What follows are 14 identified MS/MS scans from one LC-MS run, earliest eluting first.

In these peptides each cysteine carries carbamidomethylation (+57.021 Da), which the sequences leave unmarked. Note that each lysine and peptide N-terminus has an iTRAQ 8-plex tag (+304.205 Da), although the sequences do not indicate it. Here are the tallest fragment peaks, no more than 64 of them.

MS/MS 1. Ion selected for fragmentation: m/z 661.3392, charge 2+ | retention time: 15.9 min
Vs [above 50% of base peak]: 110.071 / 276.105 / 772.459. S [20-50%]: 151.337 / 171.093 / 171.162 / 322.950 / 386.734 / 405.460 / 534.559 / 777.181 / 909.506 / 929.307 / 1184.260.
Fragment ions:
- 276.105: y2 +PC
- 772.459: b4
- 386.734: b4²⁺
- 909.506: b5 +H
- 110.071: immonium H
Assignment: RVPDHHPC
Reliability: strong, 90%
Close rivals: none in contention

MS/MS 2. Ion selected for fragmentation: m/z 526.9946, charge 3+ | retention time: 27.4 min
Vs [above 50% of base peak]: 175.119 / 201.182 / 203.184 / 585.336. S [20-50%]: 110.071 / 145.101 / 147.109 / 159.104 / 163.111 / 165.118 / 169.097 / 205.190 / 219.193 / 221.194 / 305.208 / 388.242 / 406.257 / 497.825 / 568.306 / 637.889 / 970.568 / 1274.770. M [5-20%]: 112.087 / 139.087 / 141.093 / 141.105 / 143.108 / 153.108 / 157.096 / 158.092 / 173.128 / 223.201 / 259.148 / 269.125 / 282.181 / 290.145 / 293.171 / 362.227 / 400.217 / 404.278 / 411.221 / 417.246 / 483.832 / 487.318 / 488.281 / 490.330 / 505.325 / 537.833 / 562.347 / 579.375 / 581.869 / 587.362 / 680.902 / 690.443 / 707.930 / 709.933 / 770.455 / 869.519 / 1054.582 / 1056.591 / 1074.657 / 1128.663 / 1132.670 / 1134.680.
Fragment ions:
- 175.119: y1 +R
- 417.246: y3 +LE
- 488.281: y4 +A
- 585.336: y5 +P
- 293.171: y5²⁺
- 1074.657: y7 +GK
- 537.833: y7²⁺
- 587.362: y8²⁺ +V
- 406.257: b1 +T
- 505.325: b2 +V
- 562.347: b3 +G
- 497.825: b4²⁺ +K
- 581.869: b6²⁺ +PA
- 158.092: y1-NH3
- 400.217: y3-NH3
- 568.306: y5-NH3
- 487.318: b2-H2O
- 282.181: internal PAL
- 411.221: internal PALE
- 112.087: immonium R-NH3
Assignment: TVGKPALER
Reliability: very strong, 99%
Close rivals: none in contention

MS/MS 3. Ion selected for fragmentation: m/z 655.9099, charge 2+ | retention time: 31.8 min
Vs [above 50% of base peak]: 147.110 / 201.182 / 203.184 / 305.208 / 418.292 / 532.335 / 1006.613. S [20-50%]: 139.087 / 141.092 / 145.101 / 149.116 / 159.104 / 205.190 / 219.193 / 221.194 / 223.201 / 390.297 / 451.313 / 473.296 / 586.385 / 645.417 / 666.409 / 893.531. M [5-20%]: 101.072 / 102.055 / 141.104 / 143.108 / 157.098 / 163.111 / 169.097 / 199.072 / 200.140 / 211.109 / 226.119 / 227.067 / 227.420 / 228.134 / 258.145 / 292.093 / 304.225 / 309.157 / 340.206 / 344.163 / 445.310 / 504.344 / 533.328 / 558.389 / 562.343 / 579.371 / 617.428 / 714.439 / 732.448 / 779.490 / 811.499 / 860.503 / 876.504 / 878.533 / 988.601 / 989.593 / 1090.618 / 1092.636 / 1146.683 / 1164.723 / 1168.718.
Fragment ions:
- 451.313: y1 +K
- 579.371: y3 +GA
- 666.409: y4 +S
- 779.490: y5 +I
- 893.531: y6 +N
- 418.292: b1 +L
- 532.335: b2 +N
- 645.417: b3 +I
- 732.448: b4 +S
- 860.503: b6 +GA
- 562.343: y3-NH3
- 876.504: y6-NH3
- 714.439: b4-H2O
- 390.297: a1
- 504.344: a2
- 617.428: a3
- 305.208: tag ion
Assignment: LNISGAK
Reliability: strong, 95%
Close rivals: none in contention

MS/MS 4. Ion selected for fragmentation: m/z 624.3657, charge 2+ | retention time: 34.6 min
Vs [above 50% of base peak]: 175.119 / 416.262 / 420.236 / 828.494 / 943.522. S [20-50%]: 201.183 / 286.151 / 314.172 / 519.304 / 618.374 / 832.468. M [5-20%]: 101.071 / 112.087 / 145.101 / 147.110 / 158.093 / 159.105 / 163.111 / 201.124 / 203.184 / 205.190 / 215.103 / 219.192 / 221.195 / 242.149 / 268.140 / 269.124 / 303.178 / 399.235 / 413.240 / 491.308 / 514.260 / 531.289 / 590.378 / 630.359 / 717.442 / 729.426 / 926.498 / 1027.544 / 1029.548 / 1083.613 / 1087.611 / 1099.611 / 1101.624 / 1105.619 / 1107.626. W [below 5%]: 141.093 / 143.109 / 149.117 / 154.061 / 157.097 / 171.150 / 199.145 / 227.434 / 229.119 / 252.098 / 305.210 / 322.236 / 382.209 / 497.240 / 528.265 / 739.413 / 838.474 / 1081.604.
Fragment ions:
- 175.119: y1 +R
- 303.178: y2 +Q
- 416.262: y3 +I
- 531.289: y4 +D
- 630.359: y5 +V
- 729.426: y6 +V
- 828.494: y7 +V
- 420.236: b1 +D
- 519.304: b2 +V
- 618.374: b3 +V
- 717.442: b4 +V
- 832.468: b5 +D
- 158.093: y1-NH3
- 286.151: y2-NH3
- 399.235: y3-NH3
- 514.260: y4-NH3
- 491.308: a2
- 590.378: a3
- 171.150: internal VV-CO
- 199.145: internal VV
- 201.124: internal DI-CO
- 215.103: internal VD
- 229.119: internal DI
- 242.149: internal IQ
- 314.172: internal VVD
- 413.240: internal VVVD
- 101.071: immonium Q
- 112.087: immonium R-NH3
Assignment: DVVVDIQR
Reliability: very strong, 99%
Close rivals: none in contention

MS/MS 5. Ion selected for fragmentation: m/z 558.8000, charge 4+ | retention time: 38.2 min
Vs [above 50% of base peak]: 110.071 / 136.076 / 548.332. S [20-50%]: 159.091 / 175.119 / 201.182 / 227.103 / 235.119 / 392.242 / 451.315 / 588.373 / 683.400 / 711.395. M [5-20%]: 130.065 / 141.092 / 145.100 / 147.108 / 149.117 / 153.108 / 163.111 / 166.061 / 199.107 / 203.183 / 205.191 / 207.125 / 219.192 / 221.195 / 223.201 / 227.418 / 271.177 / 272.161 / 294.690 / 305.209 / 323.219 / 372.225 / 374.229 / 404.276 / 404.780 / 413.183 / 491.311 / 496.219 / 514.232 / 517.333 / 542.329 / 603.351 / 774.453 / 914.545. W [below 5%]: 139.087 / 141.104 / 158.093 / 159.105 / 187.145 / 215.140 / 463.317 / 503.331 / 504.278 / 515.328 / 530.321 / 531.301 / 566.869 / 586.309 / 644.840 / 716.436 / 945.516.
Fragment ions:
- 451.315: y1 +K
- 588.373: y2 +H
- 294.690: y2²⁺
- 774.453: y3 +W
- 531.301: y5²⁺ +WT
- 392.242: b1 +S
- 491.311: b2 +V
- 548.332: b3 +G
- 711.395: b4 +Y
- 945.516: b6 +PH
- 586.309: b8²⁺ +PE
- 530.321: b3-H2O
- 463.317: a2
- 683.400: a4
- 199.107: internal PE-CO
- 207.125: internal PH-CO
- 227.103: internal PE
- 235.119: internal PH
- 413.183: internal PEW
- 110.071: immonium H
- 136.076: immonium Y
- 159.091: immonium W
- 305.209: tag ion
Assignment: SVGYPHPEWTWHK
Reliability: very strong, 99%
Close rivals: none in contention

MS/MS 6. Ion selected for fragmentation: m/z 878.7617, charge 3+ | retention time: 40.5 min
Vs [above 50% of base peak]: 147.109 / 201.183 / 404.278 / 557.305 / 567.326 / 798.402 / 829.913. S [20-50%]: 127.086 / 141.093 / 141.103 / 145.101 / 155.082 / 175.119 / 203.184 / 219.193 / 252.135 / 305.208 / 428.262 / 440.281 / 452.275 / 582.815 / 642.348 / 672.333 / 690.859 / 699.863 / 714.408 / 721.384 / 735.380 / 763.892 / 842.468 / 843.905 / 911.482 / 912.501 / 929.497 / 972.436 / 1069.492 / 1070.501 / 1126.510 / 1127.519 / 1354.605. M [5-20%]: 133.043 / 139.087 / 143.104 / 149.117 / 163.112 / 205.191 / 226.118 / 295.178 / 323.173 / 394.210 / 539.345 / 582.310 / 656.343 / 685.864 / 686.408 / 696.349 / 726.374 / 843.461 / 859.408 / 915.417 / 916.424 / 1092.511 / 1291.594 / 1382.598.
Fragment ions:
- 175.119: y1 +R
- 428.262: y4 +GPV
- 557.305: y5 +E
- 672.333: y6 +D
- 915.417: y9 +GAD
- 972.436: y10 +G
- 1069.492: y11 +P
- 1126.510: y12 +G
- 404.278: b1 +V
- 714.408: b3 +YF
- 842.468: b4 +Q
- 929.497: b5 +S
- 911.482: b5-H2O
- 539.345: a2
- 686.408: a3
- 226.118: internal PGA
- 252.135: internal PPG
- 323.173: internal PPGA
- 394.210: internal PPGAA
- 916.424: y9 M+1
- 1070.501: y11 M+1
- 1127.519: y12 M+1
Assignment: VYFQSPPGAAGEGPGGADDEGPVR
Reliability: very strong, 99%
Close rivals: none in contention

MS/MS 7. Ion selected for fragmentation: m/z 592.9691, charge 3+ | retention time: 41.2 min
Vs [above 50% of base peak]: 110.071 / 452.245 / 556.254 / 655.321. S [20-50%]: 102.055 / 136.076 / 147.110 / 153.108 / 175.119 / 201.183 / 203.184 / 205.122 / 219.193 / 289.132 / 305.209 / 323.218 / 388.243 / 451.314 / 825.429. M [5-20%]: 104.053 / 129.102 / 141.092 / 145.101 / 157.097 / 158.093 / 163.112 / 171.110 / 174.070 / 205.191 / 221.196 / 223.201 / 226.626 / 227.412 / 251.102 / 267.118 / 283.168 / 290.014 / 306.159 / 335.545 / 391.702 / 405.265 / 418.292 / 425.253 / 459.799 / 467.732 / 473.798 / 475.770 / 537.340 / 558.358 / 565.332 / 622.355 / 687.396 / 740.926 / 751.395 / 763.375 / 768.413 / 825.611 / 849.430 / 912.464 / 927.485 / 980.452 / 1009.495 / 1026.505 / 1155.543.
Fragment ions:
- 175.119: y1 +R
- 306.159: y2 +M
- 556.254: y4 +SY
- 655.321: y5 +V
- 768.413: y6 +L
- 825.429: y7 +G
- 912.464: y8 +S
- 1026.505: y9 +N
- 1155.543: y10 +E
- 452.245: b1 +M[Oxidation]
- 565.332: b2 +I
- 622.355: b3 +G
- 751.395: b4 +E
- 1009.495: b7 +NSG
- 158.093: y1-NH3
- 289.132: y2-NH3
- 558.358: b3-CH4SO
- 687.396: b4-CH4SO
- 537.340: a2
- 251.102: internal SY
- 102.055: immonium E
- 104.053: immonium M
- 136.076: immonium Y
Assignment: M[Oxidation]IGENSGLVSYMR
Reliability: very strong, 99%
Close rivals: none in contention

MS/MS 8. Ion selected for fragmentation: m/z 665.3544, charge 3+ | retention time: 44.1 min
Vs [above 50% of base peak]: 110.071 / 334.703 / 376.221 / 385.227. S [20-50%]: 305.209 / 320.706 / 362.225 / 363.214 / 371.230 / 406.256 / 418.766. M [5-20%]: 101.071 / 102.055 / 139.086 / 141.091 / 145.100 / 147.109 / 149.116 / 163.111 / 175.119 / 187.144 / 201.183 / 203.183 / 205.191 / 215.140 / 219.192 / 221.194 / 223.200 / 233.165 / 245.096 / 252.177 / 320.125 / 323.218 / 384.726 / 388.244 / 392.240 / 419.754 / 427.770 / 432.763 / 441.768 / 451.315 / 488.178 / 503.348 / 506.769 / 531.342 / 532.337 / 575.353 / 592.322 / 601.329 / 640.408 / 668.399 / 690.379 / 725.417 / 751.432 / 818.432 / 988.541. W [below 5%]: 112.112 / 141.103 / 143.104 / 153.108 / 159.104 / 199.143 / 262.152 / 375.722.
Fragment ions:
- 175.119: y1 +R
- 262.152: y2 +S
- 575.353: y5 +SLL
- 690.379: y6 +D
- 818.432: y7 +Q
- 988.541: y9 +GL
- 406.256: b1 +T
- 101.071: immonium Q
- 102.055: immonium E
Assignment: TPM[Oxidation]ENIGLQDSLLSR
Reliability: strong, 90%
Close rivals: none in contention

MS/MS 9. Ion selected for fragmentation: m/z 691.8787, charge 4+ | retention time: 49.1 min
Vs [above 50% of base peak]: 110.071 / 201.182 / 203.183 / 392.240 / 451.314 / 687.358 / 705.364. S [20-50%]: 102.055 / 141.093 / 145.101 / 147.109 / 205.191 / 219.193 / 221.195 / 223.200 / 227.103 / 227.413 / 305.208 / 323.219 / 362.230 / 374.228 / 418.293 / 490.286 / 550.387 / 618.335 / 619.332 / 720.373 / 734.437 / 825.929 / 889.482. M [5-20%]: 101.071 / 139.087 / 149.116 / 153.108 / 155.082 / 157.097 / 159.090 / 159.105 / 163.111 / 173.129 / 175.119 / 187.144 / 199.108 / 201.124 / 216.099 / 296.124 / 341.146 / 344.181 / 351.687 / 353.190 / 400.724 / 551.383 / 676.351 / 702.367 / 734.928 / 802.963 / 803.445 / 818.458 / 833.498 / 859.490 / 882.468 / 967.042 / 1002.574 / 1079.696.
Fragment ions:
- 451.314: y1 +K
- 550.387: y2 +V
- 392.240: b1 +S
- 618.335: b3 +PE
- 705.364: b4 +S
- 818.458: b5 +I
- 889.482: b6 +A
- 1002.574: b7 +L
- 687.358: b4-H2O
- 102.055: immonium E
- 159.090: immonium W
- 305.208: tag ion
Assignment: SPESIALIWERDEPGTEVK
Reliability: strong, 90%
Close rivals: none in contention

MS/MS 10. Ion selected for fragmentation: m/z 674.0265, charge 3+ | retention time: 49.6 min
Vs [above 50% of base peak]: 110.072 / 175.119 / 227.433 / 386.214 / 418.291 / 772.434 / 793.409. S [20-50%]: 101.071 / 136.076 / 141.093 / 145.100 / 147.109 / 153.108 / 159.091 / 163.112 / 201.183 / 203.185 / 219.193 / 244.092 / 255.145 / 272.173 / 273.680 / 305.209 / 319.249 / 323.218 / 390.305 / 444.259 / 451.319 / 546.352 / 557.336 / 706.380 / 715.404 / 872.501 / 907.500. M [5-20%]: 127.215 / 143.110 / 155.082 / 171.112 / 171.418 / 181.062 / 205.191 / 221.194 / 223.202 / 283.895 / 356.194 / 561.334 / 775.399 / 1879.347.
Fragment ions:
- 175.119: y1 +R
- 272.173: y2 +P
- 444.259: y4 +AT
- 557.336: y5 +L
- 715.404: y7 +SA
- 772.434: y8 +G
- 418.291: b1 +I
- 546.352: b2 +Q
- 706.380: b3 +C
- 793.409: b4 +S
- 255.145: y2-NH3
- 356.194: y3-NH3
- 775.399: b4-H2O
- 390.305: a1
- 101.071: immonium Q
- 305.209: tag ion
Assignment: IQCSLQDVGSALATPR
Reliability: very strong, 99%
Close rivals: none in contention

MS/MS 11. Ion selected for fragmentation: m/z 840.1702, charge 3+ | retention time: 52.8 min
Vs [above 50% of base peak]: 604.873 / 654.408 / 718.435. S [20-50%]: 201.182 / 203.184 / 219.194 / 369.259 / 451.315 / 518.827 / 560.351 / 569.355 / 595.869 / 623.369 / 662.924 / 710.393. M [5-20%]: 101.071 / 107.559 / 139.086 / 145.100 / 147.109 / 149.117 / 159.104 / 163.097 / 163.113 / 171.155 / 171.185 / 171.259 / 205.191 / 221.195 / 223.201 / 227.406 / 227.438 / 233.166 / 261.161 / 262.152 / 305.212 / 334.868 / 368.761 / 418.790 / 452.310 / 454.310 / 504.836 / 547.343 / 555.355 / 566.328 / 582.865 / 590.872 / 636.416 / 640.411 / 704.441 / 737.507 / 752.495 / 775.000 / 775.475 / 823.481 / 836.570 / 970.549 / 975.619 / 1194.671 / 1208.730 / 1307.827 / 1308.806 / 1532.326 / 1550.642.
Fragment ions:
- 451.315: y1 +K
- 623.369: y3 +GD
- 710.393: y4 +S
- 823.481: y5 +I
- 970.549: y6 +F
- 737.507: b1 +K
- 369.259: b1²⁺
- 836.570: b2 +V
- 418.790: b2²⁺
- 454.310: b3²⁺ +A
- 518.827: b4²⁺ +E
- 569.355: b5²⁺ +T
- 1208.730: b6 +A
- 604.873: b6²⁺
- 1307.827: b7 +V
- 654.408: b7²⁺
- 718.435: b8²⁺ +Q
- 1194.671: y8-NH3
- 560.351: b5-H2O²⁺
- 595.869: b6-H2O²⁺
- 101.071: immonium Q
- 305.212: tag ion
Assignment: KVAETAVQLFISGDK
Reliability: very strong, 99%
Close rivals: none in contention

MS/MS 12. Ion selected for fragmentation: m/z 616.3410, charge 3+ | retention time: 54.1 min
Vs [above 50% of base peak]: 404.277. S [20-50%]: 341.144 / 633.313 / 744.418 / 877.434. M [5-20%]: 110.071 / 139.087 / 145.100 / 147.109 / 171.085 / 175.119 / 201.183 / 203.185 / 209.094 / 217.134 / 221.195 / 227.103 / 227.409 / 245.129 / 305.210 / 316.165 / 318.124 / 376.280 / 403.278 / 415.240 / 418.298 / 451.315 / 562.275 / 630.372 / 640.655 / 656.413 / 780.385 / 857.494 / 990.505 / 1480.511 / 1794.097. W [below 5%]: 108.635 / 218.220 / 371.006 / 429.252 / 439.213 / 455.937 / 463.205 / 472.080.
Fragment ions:
- 175.119: y1 +R
- 463.205: y3 +QC
- 562.275: y4 +V
- 633.313: y5 +A
- 780.385: y6 +F
- 877.434: y7 +P
- 439.213: y7²⁺
- 990.505: y8 +L
- 404.277: b1 +V
- 630.372: b3 +PE
- 744.418: b4 +N
- 857.494: b5 +L
- 318.124: y2-NH3
- 376.280: a1
- 217.134: internal PF-CO
- 227.103: internal PE
- 245.129: internal PF
- 316.165: internal PFA
- 341.144: internal PEN
- 305.210: tag ion
Assignment: VPENLLPFAVQCR
Reliability: very strong, 99%
Close rivals: none in contention

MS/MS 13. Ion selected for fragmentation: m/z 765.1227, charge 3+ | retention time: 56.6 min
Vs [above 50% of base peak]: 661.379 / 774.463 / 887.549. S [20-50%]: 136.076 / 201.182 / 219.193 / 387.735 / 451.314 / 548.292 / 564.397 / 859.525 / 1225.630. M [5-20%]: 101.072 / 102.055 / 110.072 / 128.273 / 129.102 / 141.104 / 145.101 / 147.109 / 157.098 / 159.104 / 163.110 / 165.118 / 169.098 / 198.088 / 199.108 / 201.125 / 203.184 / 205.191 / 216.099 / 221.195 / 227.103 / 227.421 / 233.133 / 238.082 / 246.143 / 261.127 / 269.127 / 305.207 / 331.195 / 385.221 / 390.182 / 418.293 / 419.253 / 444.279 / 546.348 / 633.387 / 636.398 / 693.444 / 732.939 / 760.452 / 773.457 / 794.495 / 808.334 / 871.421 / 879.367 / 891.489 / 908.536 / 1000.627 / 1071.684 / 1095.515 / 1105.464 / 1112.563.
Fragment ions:
- 451.314: y1 +K
- 564.397: y2 +L
- 693.444: y3 +E
- 794.495: y4 +T
- 908.536: y5 +N
- 760.452: y11²⁺
- 419.253: b1 +N
- 548.292: b2 +E
- 661.379: b3 +I
- 774.463: b4 +I
- 887.549: b5 +I
- 1000.627: b6 +L
- 1071.684: b7 +A
- 633.387: a3
- 198.088: internal NT-H2O
- 216.099: internal NT
- 102.055: immonium E
Assignment: NEIIILANTVNTELK
Reliability: very strong, 99%
Close rivals: none in contention

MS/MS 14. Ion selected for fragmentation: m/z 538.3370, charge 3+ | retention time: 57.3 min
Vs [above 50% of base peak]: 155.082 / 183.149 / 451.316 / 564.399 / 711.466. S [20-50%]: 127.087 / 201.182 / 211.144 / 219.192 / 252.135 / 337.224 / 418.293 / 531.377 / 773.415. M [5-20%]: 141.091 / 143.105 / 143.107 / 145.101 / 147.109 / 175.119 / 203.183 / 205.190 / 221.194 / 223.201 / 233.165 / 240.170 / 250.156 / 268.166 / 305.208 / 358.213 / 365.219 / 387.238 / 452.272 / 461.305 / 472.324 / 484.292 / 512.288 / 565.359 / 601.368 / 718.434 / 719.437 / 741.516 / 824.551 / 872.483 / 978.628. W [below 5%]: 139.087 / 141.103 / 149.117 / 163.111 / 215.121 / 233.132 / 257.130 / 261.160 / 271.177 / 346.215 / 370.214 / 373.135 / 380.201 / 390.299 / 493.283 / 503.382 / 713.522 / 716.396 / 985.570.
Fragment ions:
- 175.119: y1 +R
- 472.324: y4 +ALI
- 601.368: y5 +E
- 716.396: y6 +D
- 773.415: y7 +G
- 872.483: y8 +V
- 985.570: y9 +L
- 493.283: y9²⁺
- 418.293: b1 +L
- 531.377: b2 +L
- 741.516: b4 +PL
- 271.177: y2-NH3
- 390.299: a1
- 503.382: a2
- 713.522: a4
Assignment: LLPLVGDEALIR
Reliability: very strong, 99%
Close rivals: none in contention

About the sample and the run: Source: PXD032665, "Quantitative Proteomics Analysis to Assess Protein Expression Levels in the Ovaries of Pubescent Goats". Species sampled: Capra hircus. The proteins underwent trypsin digestion. Data acquired on Q Exactive HF.